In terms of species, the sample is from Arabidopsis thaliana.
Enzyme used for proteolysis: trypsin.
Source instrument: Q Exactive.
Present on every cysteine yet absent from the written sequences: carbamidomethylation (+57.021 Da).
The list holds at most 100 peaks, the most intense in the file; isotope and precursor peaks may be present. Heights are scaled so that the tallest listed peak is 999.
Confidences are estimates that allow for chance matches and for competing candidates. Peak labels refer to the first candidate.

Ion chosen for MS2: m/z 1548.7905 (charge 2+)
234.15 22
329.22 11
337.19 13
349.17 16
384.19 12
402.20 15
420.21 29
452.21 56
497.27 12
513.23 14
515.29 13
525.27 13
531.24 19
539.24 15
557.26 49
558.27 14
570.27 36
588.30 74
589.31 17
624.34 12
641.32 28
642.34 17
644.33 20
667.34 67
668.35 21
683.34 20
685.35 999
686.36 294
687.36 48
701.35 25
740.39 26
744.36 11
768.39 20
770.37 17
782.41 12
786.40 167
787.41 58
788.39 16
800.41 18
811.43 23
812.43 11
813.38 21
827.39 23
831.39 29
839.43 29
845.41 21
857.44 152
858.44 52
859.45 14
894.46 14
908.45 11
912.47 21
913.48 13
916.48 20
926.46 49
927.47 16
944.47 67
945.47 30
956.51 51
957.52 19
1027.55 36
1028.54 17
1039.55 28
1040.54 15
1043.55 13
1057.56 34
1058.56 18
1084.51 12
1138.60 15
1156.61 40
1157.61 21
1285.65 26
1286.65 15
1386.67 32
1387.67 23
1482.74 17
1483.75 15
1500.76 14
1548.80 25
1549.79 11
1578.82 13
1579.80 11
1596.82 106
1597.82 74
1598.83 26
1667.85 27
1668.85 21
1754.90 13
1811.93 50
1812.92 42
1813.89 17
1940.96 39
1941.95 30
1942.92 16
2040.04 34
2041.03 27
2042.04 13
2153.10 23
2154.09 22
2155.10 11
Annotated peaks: 234.15 y2 | 337.19 internal-PPAA | 349.17 y3 | 402.20 y4-18 | 420.21 y4 | 452.21 internal-PPAAD | 497.27 b6-18 | 515.29 b6 | 588.30 y6 | 589.31 y6 M+1 | 641.32 internal-PITEEA | 644.33 b7 | 667.34 y7-18 | 668.35 y7-18 M+1 | 683.34 b8-18 | 685.35 y7 | 686.36 y7 M+1 | 687.36 y7 M+2 | 701.35 b8 | 768.39 y8-18 | 770.37 b9-18 | 786.40 y8 | 787.41 y8 M+1 | 788.39 b9 | 827.39 b10-18 | 839.43 y9-18 | 845.41 b10 | 857.44 y9 | 858.44 y9 M+1 | 859.45 y9 M+2 | 916.48 a11 | 926.46 b11-18 | 927.47 b11-18 M+1 | 944.47 b11 | 945.47 b11 M+1 | 956.51 y10 | 957.52 y10 M+1 | 1027.55 y11 | 1028.54 y11 M+1 | 1039.55 b12-18 | 1040.54 b12-18 M+1 | 1057.56 b12 | 1058.56 b12 M+1 | 1386.67 y14 | 1387.67 y14 M+1 | 1482.74 b17-18 | 1483.75 b17-18 M+1 | 1500.76 b17 | 1578.82 y16-18 | 1596.82 y16 | 1597.82 y16 M+1 | 1598.83 y16 M+2 | 1667.85 y17 | 1668.85 y17 M+1 | 1754.90 y18 | 1811.93 b20 | 1812.92 b20 M+1 | 2040.04 y21 | 2041.03 y21 M+1 | 2042.04 y21 M+2 | 2153.10 y22 | 2154.09 y22 M+1 | 2155.10 y22 M+2
Peptide call: ISGVSAEGSGVIVEGSAPITEEAVATPPAADSK (confident)
Explained intensity: 83%; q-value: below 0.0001; Precursor neutral mass: 3095.566 Da